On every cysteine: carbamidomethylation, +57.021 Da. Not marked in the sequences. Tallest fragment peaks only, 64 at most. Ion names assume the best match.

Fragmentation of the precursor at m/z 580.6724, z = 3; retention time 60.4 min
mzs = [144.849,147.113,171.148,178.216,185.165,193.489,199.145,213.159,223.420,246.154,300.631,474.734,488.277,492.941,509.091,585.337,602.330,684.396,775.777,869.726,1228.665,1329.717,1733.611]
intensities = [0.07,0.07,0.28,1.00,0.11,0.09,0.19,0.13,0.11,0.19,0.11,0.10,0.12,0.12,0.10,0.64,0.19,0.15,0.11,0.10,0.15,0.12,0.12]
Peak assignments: y2 +AR 246.154; y4 +LE 488.277; y5 +P 585.337; y6 +V 684.396; y11 1228.665; y12 +T 1329.717; b2 +VV 199.145; a2 171.148; int(VL-CO) 185.165; int(VL) 213.159
Suggested sequence: VVLVTSGGTK(+114.04)VPLEAR
Match probability: 0.90
Alternatives: none
Modified residues: a diglycine remnant of ubiquitin on K10; Molecular formula: C76H134N22O24; Protein match: Phosphopantothenate--cysteine ligase (PPCS, Q9HAB8); Location: 37-52; Taxon: Homo sapiens; Residues the ladder does not order: L3-V4, S6-K10, L13-E14, A15-R16

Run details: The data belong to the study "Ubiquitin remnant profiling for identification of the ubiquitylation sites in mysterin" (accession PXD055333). The sample was sourced from Homo sapiens. Experimental condition: strain: HEK293T; material: cells; genotype: mysterin RING finger and RZ finger mutant (H4014N/H4509A) overexpression; extract: K-ε-GG ubiquitin remnant peptide enrichment. Protease: trypsin. MS instrument: Orbitrap Fusion Lumos | fragmentation: HCD.